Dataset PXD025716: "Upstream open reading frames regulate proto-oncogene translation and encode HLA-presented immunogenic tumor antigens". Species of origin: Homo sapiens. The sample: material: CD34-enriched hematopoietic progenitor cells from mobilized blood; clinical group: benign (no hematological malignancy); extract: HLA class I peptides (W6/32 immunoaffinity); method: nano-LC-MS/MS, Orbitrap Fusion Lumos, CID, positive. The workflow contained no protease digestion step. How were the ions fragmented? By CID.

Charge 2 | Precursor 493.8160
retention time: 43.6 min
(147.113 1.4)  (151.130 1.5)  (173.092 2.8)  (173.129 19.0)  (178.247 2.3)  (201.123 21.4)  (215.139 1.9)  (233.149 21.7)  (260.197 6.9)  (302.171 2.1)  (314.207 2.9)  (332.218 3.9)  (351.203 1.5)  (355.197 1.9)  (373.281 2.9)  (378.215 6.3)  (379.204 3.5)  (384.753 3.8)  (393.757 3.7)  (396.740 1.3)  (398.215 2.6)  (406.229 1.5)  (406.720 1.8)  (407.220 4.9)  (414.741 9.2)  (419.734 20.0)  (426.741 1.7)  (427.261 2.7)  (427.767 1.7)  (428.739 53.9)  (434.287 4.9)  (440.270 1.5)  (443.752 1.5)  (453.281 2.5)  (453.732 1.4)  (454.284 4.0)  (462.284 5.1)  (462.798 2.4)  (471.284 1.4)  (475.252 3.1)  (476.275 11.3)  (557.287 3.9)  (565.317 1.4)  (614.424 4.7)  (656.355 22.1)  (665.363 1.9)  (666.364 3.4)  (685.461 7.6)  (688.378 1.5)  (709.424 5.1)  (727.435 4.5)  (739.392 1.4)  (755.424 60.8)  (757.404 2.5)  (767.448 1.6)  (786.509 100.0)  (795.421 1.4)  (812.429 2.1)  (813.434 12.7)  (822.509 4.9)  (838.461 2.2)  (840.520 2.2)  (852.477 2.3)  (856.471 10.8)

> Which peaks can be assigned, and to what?
147.113 (y1), 260.197 (y2), 373.281 (y3), 614.424 (y5), 685.461 (y6), 786.509 (y7), 393.757 (y7^2+), 201.123 (b2), 302.171 (b3), 727.435 (b7), 840.520 (b8), 384.753 (y7-H2O^2+), 434.287 (y8-H2O^2+), 355.197 (b4-H2O), 709.424 (b7-H2O), 822.509 (b8-H2O), 173.129 (a2)

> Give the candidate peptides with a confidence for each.
TVTAQILLK
How sure: 0.99
Probably mixed in: M(ox)PRGVVVTL [z=2] - 233.149 (y2), 332.218 (y3), 557.287 (b5), 656.355 (b6), 755.424 (b7), 856.471 (b8)